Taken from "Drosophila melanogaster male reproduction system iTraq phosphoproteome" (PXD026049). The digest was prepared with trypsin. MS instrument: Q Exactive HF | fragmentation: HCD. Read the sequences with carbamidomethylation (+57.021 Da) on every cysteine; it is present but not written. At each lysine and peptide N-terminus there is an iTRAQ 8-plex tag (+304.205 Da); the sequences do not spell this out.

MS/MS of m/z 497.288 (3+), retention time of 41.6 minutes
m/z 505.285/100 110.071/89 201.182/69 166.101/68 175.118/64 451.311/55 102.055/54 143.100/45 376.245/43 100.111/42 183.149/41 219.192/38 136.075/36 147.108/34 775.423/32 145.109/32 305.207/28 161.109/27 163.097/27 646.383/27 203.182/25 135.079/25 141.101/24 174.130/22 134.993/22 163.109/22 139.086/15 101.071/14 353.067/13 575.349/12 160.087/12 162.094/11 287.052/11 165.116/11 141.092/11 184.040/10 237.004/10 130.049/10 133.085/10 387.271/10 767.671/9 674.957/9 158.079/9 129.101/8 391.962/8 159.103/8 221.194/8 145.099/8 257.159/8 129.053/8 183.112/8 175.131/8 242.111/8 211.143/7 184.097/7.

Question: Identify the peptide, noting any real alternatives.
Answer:
#1 AEPLEASTIVR	99%

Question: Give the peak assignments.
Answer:
102.06	imm(E)
175.12	y1
257.16	y2-17
376.25	b1
387.27	y3
505.29	b2
575.35	y5
646.38	y6
775.42	y7

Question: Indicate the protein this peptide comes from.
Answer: AT30027p (CG10063, Q8T3V3), residues 108 to 118; the same sequence is also encoded elsewhere (other genes: 1).